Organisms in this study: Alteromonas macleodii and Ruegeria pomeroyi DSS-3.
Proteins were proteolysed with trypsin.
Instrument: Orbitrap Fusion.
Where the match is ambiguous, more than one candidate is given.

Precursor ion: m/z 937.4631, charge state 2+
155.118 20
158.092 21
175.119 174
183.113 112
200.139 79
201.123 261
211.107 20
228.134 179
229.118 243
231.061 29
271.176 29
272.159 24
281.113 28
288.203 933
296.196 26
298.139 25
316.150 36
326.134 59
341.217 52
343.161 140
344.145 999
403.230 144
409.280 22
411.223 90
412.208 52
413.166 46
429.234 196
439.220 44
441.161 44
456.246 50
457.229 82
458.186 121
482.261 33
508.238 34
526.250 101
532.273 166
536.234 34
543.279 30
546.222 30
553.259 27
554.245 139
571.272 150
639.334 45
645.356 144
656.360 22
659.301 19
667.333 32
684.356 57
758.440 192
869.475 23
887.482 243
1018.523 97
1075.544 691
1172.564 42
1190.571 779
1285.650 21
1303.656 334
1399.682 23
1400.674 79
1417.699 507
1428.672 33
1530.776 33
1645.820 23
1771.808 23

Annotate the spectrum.
y_1+ = 175.119 | y_2+ = 288.203 | y_3+ = 403.230 | y_4+ = 532.273 | y_5+ = 645.356 | y_6+ = 758.440 | y_7+ = 887.482 | y_8+ = 1018.523 | y_9+ = 1075.544 | y_10+ = 1190.571 | y_11+ = 1303.656 | y_12+ = 1417.699 | y_13+ = 1530.776 | y_14+ = 1645.820 | b_2+ = 229.118 | b_3+ = 344.145 | b_4+ = 457.229 | b_5+ = 571.272 | b_6+ = 684.356 | y_1-NH3+ = 158.092 | y_2-NH3+ = 271.176 | y_7-H2O+ = 869.475 | y_10-H2O+ = 1172.564 | y_11-H2O+ = 1285.650 | y_12-H2O+ = 1399.682 | y_12-NH3+ = 1400.674 | b_2-H2O+ = 211.107 | b_3-H2O+ = 326.134 | b_4-H2O+ = 439.220 | b_5-H2O+ = 553.259 | b_5-NH3+ = 554.245 | b_6-NH3+ = 667.333 | a_2+ = 201.123 | a_3+ = 316.150 | a_4+ = 429.234 | a_5+ = 543.279 | a_6+ = 656.360 | internal IN-CO = 200.139 | internal IN = 228.134 | internal DD = 231.061 | internal INL = 341.217 | internal DIN = 343.161 | internal DINL = 456.246 | internal DDIN = 458.186

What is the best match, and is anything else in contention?
1) LDDINLDGMELIEDIR (confidence 0.99)